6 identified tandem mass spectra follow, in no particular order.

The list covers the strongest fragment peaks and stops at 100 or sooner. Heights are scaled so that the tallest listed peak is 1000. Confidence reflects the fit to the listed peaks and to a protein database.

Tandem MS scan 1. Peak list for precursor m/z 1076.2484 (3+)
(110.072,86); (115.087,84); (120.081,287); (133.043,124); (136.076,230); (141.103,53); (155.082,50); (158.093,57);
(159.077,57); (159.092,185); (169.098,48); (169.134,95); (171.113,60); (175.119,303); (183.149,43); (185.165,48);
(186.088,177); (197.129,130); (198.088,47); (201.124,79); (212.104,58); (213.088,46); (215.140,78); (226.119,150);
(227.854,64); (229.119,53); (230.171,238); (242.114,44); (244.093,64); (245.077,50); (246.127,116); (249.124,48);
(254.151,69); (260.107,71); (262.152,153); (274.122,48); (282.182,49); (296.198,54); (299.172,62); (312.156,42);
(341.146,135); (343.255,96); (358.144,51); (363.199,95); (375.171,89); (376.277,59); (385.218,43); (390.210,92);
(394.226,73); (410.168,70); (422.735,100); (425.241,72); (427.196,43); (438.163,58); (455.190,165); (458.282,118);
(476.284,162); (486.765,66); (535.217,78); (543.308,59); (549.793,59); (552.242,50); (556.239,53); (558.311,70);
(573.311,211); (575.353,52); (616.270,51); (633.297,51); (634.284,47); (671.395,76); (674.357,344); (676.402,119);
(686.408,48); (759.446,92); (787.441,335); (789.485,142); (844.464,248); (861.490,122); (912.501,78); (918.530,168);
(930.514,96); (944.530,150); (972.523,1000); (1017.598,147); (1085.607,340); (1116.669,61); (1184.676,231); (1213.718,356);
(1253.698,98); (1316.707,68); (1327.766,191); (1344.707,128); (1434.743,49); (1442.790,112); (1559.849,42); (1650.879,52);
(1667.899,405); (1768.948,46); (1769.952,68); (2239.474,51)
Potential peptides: {"(+229.16)-LDDTLGQIVC(+57.02)ITPQDNPVVELTVITSR isolated at M+1": "confident, 99%"}
Monoisotopic mass: 3224.7165 Da
Bonds covered: 25 of 26
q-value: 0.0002
Source protein: Protein 4.1 homolog (cora, Q9V8R9)
Neutral mass: 3225.723 Da (M+1 peak)
Assigned peaks: 133.043 is imm(C(cam)), 158.093 is y1-NH3, 169.134 is int. PV-CO, 171.113 is int. LG, 175.119 is y1, 186.088 is int. GQ, 197.129 is int. PV, 201.124 is int. TV, 212.104 is int. NP, 215.140 is int. TL, 226.119 is int. PQ, 229.119 is int. VE, 230.171 is whole tag, 244.093 is int. QD, 246.127 is int. C(+57.02)I-CO, 260.107 is int. VC(+57.02), 262.152 is y2, 274.122 is int. C(+57.02)I, 296.198 is int. PVV, 299.172 is int. LGQ, 341.146 is int. PQD, 343.255 is b1, 363.199 is y3, 375.171 is int. C(+57.02)IT, 425.241 is int. PVVE, 455.190 is int. PQDN, 458.282 is b2, 476.284 is y4, 552.242 is int. PQDNP, 573.311 is b3, 575.353 is y5, 674.357 is b4, 676.402 is y6, 759.446 is a5, 787.441 is b5, 789.485 is y7, 844.464 is b6, 918.530 is y8, 944.530 is a7, 972.523 is b7, 1017.598 is y9, 1085.607 is b8, 1116.669 is y10, 1184.676 is b9, 1213.718 is y11, 1316.707 is a10, 1327.766 is y12, 1344.707 is b10, 1442.790 is y13, 1650.879 is y15-NH3, 1667.899 is y15, 1768.948 is y16, 1769.952 is y16 iso1

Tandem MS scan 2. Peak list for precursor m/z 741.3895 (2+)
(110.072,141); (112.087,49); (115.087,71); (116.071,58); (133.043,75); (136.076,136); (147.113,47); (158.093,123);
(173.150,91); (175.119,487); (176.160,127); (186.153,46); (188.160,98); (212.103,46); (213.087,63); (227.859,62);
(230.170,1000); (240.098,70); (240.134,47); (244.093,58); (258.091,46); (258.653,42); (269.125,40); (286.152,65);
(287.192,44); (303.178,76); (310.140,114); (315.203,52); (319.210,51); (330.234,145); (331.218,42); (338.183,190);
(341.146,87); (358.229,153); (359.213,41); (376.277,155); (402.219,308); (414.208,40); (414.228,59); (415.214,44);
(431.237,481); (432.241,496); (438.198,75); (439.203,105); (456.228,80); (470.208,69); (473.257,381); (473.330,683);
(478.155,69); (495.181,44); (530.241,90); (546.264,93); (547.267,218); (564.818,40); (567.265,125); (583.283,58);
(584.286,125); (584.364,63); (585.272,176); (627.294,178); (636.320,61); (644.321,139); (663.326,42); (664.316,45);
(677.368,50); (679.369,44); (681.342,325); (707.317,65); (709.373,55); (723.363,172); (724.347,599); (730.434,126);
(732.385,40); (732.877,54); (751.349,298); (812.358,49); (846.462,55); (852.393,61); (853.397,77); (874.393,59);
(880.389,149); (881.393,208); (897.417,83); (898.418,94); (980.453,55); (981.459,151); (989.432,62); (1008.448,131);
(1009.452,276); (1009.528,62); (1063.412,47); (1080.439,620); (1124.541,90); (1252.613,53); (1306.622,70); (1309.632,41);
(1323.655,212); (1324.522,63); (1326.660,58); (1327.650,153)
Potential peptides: {"(+229.16)-QDYDEQPK(+229.16) isolated at M+1": "confident, 99%"}
Monoisotopic mass: 1479.7611 Da
Bonds covered: 7 of 7
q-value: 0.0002
Source protein: Large ribosomal subunit protein uL30m (mRpL30, Q8SYI9)
Neutral mass: 1480.764 Da (M+1 peak)
Assigned peaks: 136.076 is imm(Y), 230.170 is whole tag, 330.234 is a1, 358.229 is b1, 376.277 is y1, 414.228 is y5-H2O++, 456.228 is b2-NH3, 473.257 is b2, 473.330 is y2, 584.364 is y3-NH3, 636.320 is b3, 730.434 is y4, 751.349 is b4, 852.393 is a5, 853.397 is a5 iso1, 880.389 is b5, 881.393 is b5 iso1, 980.453 is a6, 981.459 is a6 iso1, 1008.448 is b6, 1009.452 is b6 iso1

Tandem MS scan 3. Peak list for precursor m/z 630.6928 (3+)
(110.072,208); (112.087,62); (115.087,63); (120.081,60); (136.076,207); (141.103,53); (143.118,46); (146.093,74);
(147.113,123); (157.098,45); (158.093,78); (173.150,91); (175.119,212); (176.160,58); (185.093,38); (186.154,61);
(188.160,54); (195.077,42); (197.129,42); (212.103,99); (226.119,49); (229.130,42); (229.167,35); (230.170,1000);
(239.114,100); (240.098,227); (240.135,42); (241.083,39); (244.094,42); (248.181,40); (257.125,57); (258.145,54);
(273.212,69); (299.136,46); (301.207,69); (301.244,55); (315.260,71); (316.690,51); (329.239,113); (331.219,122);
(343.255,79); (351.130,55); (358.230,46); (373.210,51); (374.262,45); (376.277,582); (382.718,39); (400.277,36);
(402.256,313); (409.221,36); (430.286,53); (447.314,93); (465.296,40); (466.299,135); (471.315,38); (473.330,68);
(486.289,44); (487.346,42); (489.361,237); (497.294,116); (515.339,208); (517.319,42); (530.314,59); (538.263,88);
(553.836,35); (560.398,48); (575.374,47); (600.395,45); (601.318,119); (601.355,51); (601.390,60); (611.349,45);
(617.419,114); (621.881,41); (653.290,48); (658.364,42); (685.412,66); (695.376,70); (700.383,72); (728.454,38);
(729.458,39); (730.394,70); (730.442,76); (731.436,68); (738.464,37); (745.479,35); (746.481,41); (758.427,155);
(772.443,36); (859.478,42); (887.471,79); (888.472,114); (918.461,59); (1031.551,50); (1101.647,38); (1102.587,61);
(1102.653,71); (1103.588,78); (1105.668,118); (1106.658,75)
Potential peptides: {"(+229.16)-TAINEEQQQQLK(+229.16) isolated at M+2": "confident, 99%"}
Monoisotopic mass: 1887.0467 Da
Bonds covered: 9 of 11
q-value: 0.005
Source protein: Zinc finger protein 1 (zfh1, P28166)
Neutral mass: 1889.057 Da (M+2 peak)
Assigned peaks: 230.170 is whole tag, 331.219 is b1, 374.262 is a2, 376.277 is y1, 402.256 is b2, 487.346 is a3, 489.361 is y2, 515.339 is b3, 600.395 is y3-NH3, 617.419 is y3, 728.454 is y4-NH3, 729.458 is y4-NH3 iso1, 745.479 is y4, 746.481 is y4 iso1, 758.427 is b5, 859.478 is a6, 887.471 is b6, 888.472 is b6 iso1

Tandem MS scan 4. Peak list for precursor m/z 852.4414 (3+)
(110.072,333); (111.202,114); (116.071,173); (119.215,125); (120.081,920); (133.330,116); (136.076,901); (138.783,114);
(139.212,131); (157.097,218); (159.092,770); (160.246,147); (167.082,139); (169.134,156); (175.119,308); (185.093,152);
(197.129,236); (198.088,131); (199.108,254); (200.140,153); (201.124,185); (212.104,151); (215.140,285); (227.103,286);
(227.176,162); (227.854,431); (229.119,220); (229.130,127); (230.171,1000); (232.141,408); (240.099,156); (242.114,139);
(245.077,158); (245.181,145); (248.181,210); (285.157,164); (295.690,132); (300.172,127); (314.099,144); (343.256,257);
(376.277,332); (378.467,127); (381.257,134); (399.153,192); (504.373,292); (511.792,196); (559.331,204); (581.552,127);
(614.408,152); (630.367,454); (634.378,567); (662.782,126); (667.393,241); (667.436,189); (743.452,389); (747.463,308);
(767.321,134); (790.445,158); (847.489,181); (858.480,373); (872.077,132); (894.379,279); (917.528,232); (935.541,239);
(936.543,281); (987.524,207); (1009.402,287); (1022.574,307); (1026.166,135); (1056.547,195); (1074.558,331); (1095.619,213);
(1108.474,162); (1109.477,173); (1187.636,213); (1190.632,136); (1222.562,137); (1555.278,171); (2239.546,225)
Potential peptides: {"(+229.16)-LAYGISTIGN(+0.98)LLVDQATC(+57.02)SDGR isolated at M+1": "probable, 85%"}
Monoisotopic mass: 2553.2948 Da
Bonds covered: 9 of 21
Neutral mass: 2554.302 Da (M+1 peak)
Assigned peaks: 136.076 is imm(Y), 175.119 is y1, 230.171 is whole tag, 232.141 is y2, 343.256 is b1, 634.378 is b4, 747.463 is b5, 894.379 is y8, 917.528 is b7-H2O, 935.541 is b7, 936.543 is b7 iso1, 1009.402 is y9, 1108.474 is y10, 1109.477 is y10 iso1

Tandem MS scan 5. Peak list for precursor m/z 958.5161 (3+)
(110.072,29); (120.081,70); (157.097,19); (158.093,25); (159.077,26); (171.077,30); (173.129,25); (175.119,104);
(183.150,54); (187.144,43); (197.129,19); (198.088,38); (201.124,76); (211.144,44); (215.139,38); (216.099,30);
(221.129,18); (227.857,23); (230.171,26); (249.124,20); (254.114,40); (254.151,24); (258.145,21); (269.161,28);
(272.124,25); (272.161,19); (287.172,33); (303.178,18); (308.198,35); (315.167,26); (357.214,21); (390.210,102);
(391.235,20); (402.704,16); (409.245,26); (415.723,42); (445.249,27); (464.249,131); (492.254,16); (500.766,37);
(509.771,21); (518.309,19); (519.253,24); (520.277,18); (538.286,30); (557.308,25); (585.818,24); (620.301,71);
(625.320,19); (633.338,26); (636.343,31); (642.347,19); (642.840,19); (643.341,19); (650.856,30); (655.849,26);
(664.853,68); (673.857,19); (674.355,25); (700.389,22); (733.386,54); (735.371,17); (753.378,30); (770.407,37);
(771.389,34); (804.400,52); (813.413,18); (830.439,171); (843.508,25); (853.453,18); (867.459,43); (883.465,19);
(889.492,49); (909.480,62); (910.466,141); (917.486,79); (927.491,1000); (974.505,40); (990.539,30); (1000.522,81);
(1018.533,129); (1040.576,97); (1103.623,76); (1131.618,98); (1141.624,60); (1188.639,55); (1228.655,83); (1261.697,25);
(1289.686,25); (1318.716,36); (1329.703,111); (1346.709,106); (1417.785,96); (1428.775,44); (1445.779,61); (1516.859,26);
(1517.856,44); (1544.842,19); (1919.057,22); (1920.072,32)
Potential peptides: {"FTLRDGNLTLGTGVVTSTLPPLTESQR": "confident, 99%"}
Monoisotopic mass: 2872.5294 Da
Bonds covered: 23 of 26
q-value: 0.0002
Neutral mass: 2872.526 Da
Assigned peaks: 120.081 is imm(F), 157.097 is int. GV, 158.093 is y1-NH3, 159.077 is int. GT, 173.129 is int. VT-CO, 175.119 is y1, 183.150 is int. LP-CO, 187.144 is int. TL-CO, 197.129 is int. TL-H2O, 198.088 is int. SQ-H2O, 201.124 is int. VT, 211.144 is int. LP, 215.139 is int. TL, 216.099 is int. SQ, 221.129 is a2, 249.124 is b2, 254.151 is int. TLG-H2O, 258.145 is int. TGV, 272.161 is int. TLG, 303.178 is y2, 308.198 is int. LPP, 315.167 is int. GTGV, 357.214 is int. TGVV, 390.210 is y3, 402.704 is b7++, 409.245 is int. TLPP, 415.723 is y7++, 464.249 is y8++, 500.766 is b9-H2O++, 509.771 is b9++, 518.309 is b4, 519.253 is y4, 538.286 is int. PPLTE, 557.308 is b10-H2O++, 585.818 is b11-H2O++, 620.301 is y5, 625.320 is int. PPLTES, 633.338 is b5, 636.343 is b12-H2O++, 664.853 is b13-H2O++, 673.857 is b13++, 674.355 is b13++ iso1, 733.386 is y6, 804.400 is b7, 813.413 is y7-NH3, 830.439 is y7, 889.492 is a8, 909.480 is y8-H2O, 910.466 is y8-NH3, 917.486 is b8, 927.491 is y8, 990.539 is a9, 1000.522 is b9-H2O, 1018.533 is b9, 1040.576 is y9, 1103.623 is a10, 1131.618 is b10, 1141.624 is y10, 1188.639 is b11, 1228.655 is y11, 1261.697 is a12, 1289.686 is b12, 1318.716 is a13, 1329.703 is y12, 1346.709 is b13, 1417.785 is a14, 1428.775 is y13, 1445.779 is b14, 1516.859 is a15, 1517.856 is a15 iso1, 1544.842 is b15

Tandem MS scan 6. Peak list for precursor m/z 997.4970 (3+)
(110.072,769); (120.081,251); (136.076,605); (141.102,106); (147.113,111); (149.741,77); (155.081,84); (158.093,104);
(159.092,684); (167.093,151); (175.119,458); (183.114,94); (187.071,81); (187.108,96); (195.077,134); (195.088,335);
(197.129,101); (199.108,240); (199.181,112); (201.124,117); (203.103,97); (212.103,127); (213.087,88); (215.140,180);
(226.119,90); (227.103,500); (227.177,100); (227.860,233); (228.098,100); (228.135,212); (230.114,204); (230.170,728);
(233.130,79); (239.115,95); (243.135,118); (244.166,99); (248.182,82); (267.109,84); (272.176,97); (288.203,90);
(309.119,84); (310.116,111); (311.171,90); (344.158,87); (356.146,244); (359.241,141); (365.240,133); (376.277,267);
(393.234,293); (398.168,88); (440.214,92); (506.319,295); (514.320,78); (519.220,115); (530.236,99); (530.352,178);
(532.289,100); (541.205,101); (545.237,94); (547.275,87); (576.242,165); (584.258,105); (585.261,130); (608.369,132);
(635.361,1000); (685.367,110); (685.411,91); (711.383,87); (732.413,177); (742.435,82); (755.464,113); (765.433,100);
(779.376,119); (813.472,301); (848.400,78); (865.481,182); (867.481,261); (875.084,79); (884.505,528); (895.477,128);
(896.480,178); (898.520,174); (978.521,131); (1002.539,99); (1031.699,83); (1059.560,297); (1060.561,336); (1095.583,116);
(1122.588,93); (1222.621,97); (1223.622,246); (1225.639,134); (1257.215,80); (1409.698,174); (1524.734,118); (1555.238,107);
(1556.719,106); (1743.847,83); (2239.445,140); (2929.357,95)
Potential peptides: {"(+229.16)-YLEPYTPEEIDWYGHTYLEAIR isolated at M+3": "confident, 99%"}
Monoisotopic mass: 2986.4592 Da
Bonds covered: 12 of 21
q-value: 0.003
Source protein: Large ribosomal subunit protein bL28m (mRpL28, Q9VMX0)
Neutral mass: 2989.469 Da (M+3 peak)
Assigned peaks: 110.072 is imm(H), 136.076 is imm(Y), 158.093 is y1-NH3, 159.092 is imm(W), 175.119 is y1, 230.170 is whole tag, 288.203 is y2, 356.146 is int. PEE, 359.241 is y3, 365.240 is a1, 393.234 is b1, 506.319 is b2, 584.258 is int. PEEID, 585.261 is int. PEEID iso1, 635.361 is b3, 732.413 is b4, 865.481 is y7, 867.481 is a5, 895.477 is b5, 896.480 is b5 iso1, 978.521 is b6-H2O, 1002.539 is y8, 1059.560 is y9, 1060.561 is y9 iso1, 1222.621 is b8, 1223.622 is b8 iso1

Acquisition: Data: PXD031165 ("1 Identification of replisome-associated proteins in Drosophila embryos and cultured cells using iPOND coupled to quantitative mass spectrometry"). The sample under study is from Drosophila melanogaster. Conditions of this sample: extract: iPOND streptavidin pull-down of EdU-labelled nascent chromatin; multiplexed conditions: EdU pulse and thymidine chase replicates. Cleaved with trypsin. Tandem mass spectra were obtained by HCD.